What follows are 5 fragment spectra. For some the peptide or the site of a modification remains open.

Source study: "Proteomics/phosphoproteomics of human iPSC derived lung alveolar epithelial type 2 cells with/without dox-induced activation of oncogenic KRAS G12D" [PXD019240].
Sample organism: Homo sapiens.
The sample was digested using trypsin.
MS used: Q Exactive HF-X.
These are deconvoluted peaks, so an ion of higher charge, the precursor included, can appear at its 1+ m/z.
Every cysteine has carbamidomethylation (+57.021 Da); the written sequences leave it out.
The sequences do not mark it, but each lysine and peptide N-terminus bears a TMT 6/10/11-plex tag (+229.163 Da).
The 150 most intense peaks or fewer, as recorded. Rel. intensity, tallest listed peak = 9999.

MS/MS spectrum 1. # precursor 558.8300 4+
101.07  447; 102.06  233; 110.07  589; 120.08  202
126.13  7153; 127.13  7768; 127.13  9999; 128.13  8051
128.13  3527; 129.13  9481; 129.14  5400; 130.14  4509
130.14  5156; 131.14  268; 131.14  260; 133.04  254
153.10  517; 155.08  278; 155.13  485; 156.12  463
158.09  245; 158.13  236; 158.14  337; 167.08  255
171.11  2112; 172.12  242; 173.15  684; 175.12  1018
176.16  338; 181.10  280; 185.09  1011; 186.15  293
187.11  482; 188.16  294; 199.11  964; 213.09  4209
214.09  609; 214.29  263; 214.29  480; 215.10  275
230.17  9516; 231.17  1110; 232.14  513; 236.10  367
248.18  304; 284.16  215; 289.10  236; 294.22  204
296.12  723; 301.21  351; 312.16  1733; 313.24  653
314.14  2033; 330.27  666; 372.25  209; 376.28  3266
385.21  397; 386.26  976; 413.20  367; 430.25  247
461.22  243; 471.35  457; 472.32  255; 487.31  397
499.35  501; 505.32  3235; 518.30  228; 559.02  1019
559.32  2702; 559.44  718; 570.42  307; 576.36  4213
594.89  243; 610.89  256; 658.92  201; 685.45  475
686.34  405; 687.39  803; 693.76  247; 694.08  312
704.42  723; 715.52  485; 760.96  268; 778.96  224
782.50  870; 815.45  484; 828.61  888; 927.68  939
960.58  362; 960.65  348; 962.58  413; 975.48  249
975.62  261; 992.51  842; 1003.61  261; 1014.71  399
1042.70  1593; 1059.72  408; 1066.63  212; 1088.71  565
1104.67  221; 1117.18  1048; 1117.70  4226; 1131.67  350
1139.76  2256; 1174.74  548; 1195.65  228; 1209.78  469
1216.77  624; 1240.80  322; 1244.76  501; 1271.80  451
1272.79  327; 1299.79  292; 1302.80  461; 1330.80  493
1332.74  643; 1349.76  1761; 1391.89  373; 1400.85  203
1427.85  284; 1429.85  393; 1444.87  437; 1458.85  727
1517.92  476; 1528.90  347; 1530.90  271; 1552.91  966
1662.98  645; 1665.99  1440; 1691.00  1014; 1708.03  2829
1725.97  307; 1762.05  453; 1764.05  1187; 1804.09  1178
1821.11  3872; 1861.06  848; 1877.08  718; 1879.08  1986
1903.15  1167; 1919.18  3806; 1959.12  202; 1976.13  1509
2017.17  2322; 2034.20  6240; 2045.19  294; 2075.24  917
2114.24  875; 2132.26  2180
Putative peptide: no reliable match

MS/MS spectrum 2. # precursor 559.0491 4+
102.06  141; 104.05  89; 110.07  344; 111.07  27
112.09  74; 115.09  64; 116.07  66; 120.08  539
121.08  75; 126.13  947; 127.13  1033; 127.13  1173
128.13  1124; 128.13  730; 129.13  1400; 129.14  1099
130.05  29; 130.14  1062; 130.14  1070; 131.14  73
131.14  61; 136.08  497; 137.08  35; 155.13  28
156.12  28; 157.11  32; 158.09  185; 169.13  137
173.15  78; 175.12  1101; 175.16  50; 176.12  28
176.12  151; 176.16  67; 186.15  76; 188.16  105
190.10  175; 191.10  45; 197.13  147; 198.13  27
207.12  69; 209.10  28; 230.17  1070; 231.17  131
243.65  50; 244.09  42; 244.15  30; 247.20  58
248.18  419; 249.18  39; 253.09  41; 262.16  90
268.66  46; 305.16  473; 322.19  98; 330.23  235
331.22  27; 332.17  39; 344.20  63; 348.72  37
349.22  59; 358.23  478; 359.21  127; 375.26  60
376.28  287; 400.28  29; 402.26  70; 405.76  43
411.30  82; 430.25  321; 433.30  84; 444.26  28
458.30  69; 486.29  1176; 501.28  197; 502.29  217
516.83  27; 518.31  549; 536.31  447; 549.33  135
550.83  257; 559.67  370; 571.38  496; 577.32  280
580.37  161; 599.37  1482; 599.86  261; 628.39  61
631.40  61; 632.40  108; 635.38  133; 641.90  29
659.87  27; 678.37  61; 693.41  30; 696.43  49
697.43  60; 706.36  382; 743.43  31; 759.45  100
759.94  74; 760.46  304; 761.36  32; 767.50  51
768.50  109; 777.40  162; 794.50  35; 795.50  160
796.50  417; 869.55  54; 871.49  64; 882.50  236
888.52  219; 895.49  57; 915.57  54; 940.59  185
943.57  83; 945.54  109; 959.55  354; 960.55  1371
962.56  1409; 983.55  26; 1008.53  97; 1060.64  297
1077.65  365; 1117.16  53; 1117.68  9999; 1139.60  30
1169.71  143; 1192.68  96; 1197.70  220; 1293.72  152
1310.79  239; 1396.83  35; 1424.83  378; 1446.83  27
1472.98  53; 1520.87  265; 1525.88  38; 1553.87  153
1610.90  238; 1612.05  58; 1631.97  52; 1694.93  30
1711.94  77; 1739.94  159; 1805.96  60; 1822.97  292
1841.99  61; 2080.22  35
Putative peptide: unknown

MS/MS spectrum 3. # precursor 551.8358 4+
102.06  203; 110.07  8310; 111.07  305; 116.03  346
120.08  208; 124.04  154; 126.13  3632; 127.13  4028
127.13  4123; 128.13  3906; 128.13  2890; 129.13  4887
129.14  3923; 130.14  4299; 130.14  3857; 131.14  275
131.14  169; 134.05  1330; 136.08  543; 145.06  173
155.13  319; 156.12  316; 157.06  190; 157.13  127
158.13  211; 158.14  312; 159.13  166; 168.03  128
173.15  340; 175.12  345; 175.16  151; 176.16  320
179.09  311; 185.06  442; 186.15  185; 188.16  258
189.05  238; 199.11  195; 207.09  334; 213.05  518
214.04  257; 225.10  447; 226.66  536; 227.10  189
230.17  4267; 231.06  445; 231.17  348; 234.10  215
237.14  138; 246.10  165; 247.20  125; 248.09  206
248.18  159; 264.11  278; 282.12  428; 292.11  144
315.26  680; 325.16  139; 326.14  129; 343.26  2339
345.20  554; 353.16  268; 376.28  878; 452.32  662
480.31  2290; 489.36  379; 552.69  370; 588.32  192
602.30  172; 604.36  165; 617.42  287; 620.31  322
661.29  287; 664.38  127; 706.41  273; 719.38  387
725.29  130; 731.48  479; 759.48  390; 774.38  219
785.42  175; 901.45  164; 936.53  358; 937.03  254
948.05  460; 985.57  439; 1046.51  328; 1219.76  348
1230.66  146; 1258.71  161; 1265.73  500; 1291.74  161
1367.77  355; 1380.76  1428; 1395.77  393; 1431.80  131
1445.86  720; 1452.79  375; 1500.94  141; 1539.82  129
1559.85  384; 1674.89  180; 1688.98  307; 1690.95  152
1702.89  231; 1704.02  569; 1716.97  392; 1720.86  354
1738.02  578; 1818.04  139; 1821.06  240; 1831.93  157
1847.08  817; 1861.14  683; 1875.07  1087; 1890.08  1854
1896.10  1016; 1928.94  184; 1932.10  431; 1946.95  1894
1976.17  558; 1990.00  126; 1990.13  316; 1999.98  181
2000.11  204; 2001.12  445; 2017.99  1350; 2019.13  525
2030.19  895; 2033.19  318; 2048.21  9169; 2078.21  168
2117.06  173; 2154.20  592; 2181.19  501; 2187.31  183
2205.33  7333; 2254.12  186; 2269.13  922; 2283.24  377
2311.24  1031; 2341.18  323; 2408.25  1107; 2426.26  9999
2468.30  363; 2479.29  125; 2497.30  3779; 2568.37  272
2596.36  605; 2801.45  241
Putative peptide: DGKPEMNKQIK
Certainty: 85%
Close rivals: another sequence or form, 15%
Protein: Unconventional myosin-VI (MYO6, Q9UM54)
Protein's organism: Homo sapiens
Labelled peaks: 102.06 [immonium E]; 126.13 [reporter]; 127.13 [reporter]; 127.13 [reporter]; 128.13 [reporter]; 128.13 [reporter]; 129.13 [reporter]; 129.14 [reporter]; 130.14 [reporter]; 130.14 [reporter]; 131.14 [reporter]; 131.14 [reporter]; 230.17 [whole tag]; 231.17 [whole tag M+1]; 345.20 [b1]; 376.28 [y1]; 489.36 [y2]; 617.42 [y3]; 731.48 [a3]; 759.48 [b3]; 985.57 [b5]; 1219.76 [y6]; 1230.66 [b7]; 1445.86 [y8]

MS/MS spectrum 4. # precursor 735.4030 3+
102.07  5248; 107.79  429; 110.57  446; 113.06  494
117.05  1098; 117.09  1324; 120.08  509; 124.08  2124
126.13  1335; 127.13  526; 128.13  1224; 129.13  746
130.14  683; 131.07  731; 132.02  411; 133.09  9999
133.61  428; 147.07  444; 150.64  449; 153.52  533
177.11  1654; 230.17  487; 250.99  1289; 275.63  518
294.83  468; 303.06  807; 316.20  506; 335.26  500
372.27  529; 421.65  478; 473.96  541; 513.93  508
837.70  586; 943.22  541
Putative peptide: unknown

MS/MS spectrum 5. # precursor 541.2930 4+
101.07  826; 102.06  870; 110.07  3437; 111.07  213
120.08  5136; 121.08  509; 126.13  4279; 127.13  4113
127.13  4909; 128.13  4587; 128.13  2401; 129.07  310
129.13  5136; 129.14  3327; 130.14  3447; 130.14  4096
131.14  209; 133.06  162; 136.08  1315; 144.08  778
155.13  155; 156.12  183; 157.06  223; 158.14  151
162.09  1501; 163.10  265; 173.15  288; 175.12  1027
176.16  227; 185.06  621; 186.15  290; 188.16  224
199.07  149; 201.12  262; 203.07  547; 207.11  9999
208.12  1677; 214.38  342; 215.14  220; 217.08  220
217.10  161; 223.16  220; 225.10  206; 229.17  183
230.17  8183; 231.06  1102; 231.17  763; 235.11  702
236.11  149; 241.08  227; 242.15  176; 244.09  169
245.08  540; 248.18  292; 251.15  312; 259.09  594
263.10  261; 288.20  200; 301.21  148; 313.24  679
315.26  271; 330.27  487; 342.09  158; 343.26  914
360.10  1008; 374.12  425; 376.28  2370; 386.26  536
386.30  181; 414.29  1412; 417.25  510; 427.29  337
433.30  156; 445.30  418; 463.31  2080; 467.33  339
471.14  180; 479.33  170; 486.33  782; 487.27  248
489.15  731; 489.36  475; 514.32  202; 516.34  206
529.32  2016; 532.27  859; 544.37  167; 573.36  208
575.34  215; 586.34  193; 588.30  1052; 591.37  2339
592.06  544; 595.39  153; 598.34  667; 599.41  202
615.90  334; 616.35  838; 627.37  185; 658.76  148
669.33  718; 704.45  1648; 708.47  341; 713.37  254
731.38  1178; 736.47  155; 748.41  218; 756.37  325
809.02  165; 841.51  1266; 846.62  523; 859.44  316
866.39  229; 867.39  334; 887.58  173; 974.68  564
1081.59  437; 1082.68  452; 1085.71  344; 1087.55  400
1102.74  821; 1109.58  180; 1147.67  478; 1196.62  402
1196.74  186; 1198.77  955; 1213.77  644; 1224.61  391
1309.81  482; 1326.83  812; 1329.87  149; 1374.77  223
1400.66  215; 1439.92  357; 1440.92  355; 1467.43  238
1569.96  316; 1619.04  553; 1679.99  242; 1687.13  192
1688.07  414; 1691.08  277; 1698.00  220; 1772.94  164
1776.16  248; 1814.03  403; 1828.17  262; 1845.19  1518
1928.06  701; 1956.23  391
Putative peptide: none found